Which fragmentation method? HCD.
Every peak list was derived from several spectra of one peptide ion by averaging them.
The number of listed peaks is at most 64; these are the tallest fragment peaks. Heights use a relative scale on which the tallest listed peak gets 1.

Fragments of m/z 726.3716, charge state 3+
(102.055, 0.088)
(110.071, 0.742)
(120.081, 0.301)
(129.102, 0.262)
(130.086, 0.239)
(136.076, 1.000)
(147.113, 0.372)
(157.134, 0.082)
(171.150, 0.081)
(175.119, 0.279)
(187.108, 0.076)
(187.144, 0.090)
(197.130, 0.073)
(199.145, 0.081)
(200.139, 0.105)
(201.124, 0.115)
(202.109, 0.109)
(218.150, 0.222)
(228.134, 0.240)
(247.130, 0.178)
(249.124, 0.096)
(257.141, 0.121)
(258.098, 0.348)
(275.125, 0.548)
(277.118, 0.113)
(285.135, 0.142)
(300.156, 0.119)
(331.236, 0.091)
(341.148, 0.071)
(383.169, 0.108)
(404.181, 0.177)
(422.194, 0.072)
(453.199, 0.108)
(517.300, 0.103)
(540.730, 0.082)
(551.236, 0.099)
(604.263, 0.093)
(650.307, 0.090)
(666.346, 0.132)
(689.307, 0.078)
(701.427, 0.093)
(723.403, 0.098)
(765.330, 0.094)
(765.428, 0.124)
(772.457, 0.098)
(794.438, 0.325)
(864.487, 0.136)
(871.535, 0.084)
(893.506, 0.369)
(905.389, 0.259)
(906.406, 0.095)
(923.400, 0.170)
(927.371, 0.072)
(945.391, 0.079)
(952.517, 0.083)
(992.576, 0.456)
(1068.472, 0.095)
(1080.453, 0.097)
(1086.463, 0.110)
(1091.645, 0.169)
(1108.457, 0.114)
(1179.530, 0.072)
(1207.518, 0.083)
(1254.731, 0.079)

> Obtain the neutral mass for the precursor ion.
2176.093 Da [(m/z − 1.00728) × 3].

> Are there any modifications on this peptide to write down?
Modified: yes (a sodium ion in place of a proton on E17).

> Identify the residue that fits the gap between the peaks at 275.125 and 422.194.
Taking the difference yields 147.069, in agreement with phenylalanine (F), residue mass 147.068.

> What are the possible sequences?
HHFEVDASYVVVAALGELAK plus a sodium ion in place of a proton (+21.982 Da), site not determined
Assignment confidence: firm

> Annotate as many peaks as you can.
[(136.076, "Y immonium"), (110.071, "H immonium"), (275.125, "b2"), (992.576, "y10"), (147.113, "y1"), (893.506, "y9"), (794.438, "y8"), (120.081, "F immonium"), (129.102, "y1-H2O"), (905.389, "b8-H2O"), (130.086, "y1-NH3"), (218.150, "y2"), (247.130, "a2"), (404.181, "b3-H2O"), (923.400, "b8"), (1091.645, "y11"), (285.135, "int HF"), (257.141, "int HF-CO"), (201.124, "y2-NH3"), (277.118, "int FE"), (1086.463, "b9"), (383.169, "b6^2+"), (453.199, "b8-H2O^2+"), (200.139, "y2-H2O"), (551.236, "b4"), (723.403, "y7"), (249.124, "int FE-CO"), (906.406, "b8-H2O M+1"), (765.330, "b6"), (331.236, "y3"), (650.307, "b5"), (102.055, "E immonium"), (199.145, "int VV"), (171.150, "int VV-CO"), (422.194, "b3")]